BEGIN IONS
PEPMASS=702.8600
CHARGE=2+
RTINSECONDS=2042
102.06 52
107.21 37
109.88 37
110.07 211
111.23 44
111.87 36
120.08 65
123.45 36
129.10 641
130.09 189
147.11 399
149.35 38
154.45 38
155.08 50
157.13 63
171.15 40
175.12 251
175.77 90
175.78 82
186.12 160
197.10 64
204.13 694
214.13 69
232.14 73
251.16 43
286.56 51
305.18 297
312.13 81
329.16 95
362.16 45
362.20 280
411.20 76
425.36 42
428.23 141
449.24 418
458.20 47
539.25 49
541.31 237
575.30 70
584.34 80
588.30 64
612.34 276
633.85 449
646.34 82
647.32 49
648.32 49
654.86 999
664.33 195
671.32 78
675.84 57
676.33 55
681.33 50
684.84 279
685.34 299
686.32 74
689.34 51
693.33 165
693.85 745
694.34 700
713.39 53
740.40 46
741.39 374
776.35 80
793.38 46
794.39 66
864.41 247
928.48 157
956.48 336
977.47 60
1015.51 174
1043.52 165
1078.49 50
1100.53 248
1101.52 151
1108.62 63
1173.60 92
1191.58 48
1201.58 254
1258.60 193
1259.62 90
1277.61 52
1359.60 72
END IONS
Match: GRDVIAQ(+0.98)SQSGTGK - 90% or GRDVIAQSQ(+0.98)SGTGK - 5%
Localization is not certain.
Formula: C56H97N19O23; Calculated monoisotopic mass: 1403.7005 Da; Precursor error: +3.5 ppm; Intensity explained: 62%; Cleavages seen: 11 of 13; Taxon: Homo sapiens; Order taken from the database: G1-R2, S8-Q9
What each peak is (first sequence): 693.85 is prec-H2O(2+), 694.34 is prec-NH3(2+), 204.13 is y2, 129.10 is y1-H2O, 449.24 is y5, 147.11 is y1, 741.39 is b7, 956.48 is b9, 305.18 is y3, 362.20 is y4, 612.34 is b6, 1201.58 is b12, 1100.53 is b11, 864.41 is y9, 541.31 is b5, 664.33 is y7, 1258.60 is b13, 130.09 is y1-NH3, 1015.51 is a10, 1043.52 is b10, 186.12 is y2-H2O, 928.48 is a9, 428.23 is b4, 329.16 is b3, 1173.60 is y12-H2O, 312.13 is b3-NH3, 776.35 is y8-NH3, 411.20 is b4-NH3, 214.13 is b2, 197.10 is b2-NH3, 977.47 is y10, 713.39 is a7, 1191.58 is y12, 793.38 is y8

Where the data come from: Sample species: Homo sapiens. Sample conditions: material: cells; extract: HLA class I bound peptides (immunoprecipitation); fraction: SCX fraction 2. Fragmented by HCD.